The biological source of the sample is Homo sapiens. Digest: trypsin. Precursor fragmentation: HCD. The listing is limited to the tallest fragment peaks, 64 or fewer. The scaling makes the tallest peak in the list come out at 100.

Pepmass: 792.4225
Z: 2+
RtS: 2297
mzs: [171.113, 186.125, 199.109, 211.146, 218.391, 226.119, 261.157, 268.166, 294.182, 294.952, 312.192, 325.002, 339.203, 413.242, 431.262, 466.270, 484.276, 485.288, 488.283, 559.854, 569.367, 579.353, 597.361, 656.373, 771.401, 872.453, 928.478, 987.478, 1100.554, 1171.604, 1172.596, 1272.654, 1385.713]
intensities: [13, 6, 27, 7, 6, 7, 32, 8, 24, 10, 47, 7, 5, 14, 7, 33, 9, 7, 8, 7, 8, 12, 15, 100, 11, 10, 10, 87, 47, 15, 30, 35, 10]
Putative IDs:
#1 TPLTALN(deam)TDPAGAVNK - firm
PTMs: deamidation on N7
Molecular formula: C68H114N18O25
Error: +6.4 ppm
Explained intensity: 87%
Bonds covered: 11 of 15
Protein match: DNA-binding protein inhibitor ID-4 (ID4, P47928)
Location: 138-153
Measured neutral mass: 1582.830 Da
Explained peaks: {"a2": 171.113, "b2": 199.109, "internal PL": 211.146, "internal PAG": 226.119, "y2": 261.157, "b3-H2O": 294.182, "b3": 312.192, "b4": 413.242, "y4": 431.262, "b5-H2O": 466.270, "b5": 484.276, "y5": 488.283, "a6": 569.367, "b6-H2O": 579.353, "b6": 597.361, "y7": 656.373, "y8": 771.401, "y9": 872.453, "b9": 928.478, "y10": 987.478, "y11": 1100.554, "y12": 1171.604, "y13": 1272.654, "y14": 1385.713}